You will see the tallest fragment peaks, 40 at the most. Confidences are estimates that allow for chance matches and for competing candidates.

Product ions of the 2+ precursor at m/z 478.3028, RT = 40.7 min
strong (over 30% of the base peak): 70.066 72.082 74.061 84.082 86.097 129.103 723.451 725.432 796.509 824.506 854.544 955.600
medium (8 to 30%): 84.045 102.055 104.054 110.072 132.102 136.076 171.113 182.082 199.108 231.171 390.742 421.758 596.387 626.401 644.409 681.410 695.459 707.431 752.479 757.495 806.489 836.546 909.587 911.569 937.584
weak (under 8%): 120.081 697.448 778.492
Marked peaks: 132.102 (y1 +L) | 231.171 (y2 +V) | 644.409 (y5 +RKE) | 757.495 (y6 +L) | 854.544 (y7 +P) | 199.108 (b2 +TP) | 596.387 (b5 +LRK) | 725.432 (b6 +E) | 824.506 (b7 +V) | 626.401 (y5-H2O) | 836.546 (y7-H2O) | 806.489 (b7-H2O) | 74.061 (a1) | 171.113 (a2) | 796.509 (a7) | 955.600 (parent) | 723.451 (internal-PLRKEV) | 70.066 (Imm-P) | 72.082 (Imm-V) | 84.045 (Imm-E-H2O) | 84.082 (Imm-K-NH3) | 86.097 (Imm-L/I) | 102.055 (Imm-E)
Top hit: TPLRKEVL
Confidence: near certain, 99%
Close rivals: none
Formula: C43H78N12O12; Monoisotopic mass: 954.5862 Da; Share of listed intensity explained: 75%; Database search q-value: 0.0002; Protein match: Proline-rich nuclear receptor coactivator 1 (PNRC1, Q12796); Position in protein: 175-182; Protein's organism: Homo sapiens; Order taken from the database: R4-K5

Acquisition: Source species: Homo sapiens. The sample: extract: MHC class I immunoprecipitated peptides. The experiment did not involve protease digestion of the sample. The spectra were recorded on orbitrap.